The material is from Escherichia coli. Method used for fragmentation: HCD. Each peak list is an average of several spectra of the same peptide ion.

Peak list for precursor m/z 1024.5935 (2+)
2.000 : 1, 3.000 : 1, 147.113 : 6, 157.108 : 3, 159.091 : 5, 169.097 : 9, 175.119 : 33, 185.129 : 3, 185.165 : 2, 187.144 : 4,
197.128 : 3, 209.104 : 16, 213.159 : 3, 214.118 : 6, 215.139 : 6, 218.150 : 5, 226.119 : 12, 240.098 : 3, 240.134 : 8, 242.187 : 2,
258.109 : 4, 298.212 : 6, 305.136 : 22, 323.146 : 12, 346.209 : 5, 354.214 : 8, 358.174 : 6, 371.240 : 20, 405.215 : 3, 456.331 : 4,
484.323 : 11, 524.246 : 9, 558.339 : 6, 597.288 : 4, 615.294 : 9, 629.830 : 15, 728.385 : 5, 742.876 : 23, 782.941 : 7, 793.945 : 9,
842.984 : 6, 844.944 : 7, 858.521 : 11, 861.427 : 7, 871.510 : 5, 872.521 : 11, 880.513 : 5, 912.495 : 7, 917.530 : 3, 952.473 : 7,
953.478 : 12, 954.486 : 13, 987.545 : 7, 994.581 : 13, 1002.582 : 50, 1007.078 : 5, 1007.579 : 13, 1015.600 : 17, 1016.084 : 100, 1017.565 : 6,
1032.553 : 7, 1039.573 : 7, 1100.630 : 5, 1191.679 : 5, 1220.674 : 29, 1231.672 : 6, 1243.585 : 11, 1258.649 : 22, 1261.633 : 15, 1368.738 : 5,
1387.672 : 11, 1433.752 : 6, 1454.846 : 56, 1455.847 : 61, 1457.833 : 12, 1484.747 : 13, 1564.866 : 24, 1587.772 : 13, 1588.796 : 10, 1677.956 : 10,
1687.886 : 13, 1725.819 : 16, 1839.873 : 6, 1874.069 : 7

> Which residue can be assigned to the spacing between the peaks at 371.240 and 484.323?
A gap of 113.083 fits leucine or isoleucine (L/I), residue mass 113.084.

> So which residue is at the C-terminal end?
The residue is arginine (R).

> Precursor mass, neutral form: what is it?
By the relation M = (m/z − 1.00728) × 2, M is 2047.172 Da.

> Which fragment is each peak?
y1-H2O 157.108; y1 175.119; a2 187.144; b2-H2O 197.128; b2 215.139; b3-NH3 354.214; b3 371.240; a4 456.331; b4 484.323; y13++ 782.941; y7 858.521; b15-H2O++ 871.510; b15++ 880.513; y15++ 917.530; y8 987.545; precursor-H2O++ 1015.600; precursor-NH3++ 1016.084; y9 1100.630; y10 1231.672; y11 1368.738; y13 1564.866; y14 1677.956; b16 1874.069

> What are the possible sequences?
- TIRIPVHMIETINKLNR - firm

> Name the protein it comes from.
RNA polymerase sigma factor RpoD (rpoD, P00579), residues 449 to 465.